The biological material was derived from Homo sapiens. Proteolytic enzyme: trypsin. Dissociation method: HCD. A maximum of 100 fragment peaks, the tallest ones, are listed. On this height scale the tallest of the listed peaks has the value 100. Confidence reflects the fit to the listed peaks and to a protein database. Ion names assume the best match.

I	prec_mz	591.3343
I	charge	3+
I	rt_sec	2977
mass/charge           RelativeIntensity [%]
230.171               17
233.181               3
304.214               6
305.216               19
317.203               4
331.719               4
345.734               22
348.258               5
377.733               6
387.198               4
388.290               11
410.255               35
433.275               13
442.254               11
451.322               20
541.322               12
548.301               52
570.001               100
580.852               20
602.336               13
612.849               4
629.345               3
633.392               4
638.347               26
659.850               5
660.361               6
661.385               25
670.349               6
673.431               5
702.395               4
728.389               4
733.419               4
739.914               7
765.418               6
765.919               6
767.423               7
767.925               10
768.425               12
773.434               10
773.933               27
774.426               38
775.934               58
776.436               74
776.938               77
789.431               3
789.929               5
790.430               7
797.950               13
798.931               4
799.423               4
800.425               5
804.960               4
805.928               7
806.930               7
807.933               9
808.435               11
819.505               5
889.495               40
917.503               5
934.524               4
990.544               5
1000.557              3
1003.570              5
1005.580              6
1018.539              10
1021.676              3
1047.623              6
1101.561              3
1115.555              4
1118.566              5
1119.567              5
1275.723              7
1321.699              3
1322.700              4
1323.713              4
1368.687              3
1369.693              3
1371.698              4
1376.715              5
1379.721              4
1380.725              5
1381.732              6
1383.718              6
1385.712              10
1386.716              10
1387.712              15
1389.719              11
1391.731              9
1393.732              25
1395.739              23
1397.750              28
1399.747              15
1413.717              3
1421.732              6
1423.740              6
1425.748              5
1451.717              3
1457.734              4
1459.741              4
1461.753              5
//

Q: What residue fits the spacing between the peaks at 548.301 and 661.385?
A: The gap is 113.084, which matches leucine or isoleucine (L/I), residue mass 113.084.

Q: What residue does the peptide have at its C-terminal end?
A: Lysine, symbol K.

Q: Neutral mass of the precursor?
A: 1770.981 Da [(m/z − 1.00728) × 3].

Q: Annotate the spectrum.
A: [(451.322, "y1"), (304.214, "y2²⁺"), (377.733, "y3²⁺"), (442.254, "y4²⁺"), (612.849, "y7²⁺"), (433.275, "b1"), (548.301, "b2"), (661.385, "b3"), (889.495, "b5"), (1018.539, "b6"), (345.734, "y3-CH4SO²⁺"), (819.505, "y4-CH4SO"), (410.255, "y4-CH4SO²⁺"), (934.524, "y5-CH4SO"), (580.852, "y7-CH4SO²⁺"), (1275.723, "y8-CH4SO"), (1322.700, "y8-NH3"), (633.392, "a3"), (990.544, "a6"), (570.001, "precursor-CH4SO³⁺"), (305.216, "cleaved tag"), (1323.713, "y8-NH3 iso1")]

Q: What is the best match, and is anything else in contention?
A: [+304.2071]-QDILDEM[+15.9949]RK[+304.2071], 99%

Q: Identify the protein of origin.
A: Protein enabled homolog (ENAH, Q8N8S7), residues 560 to 568.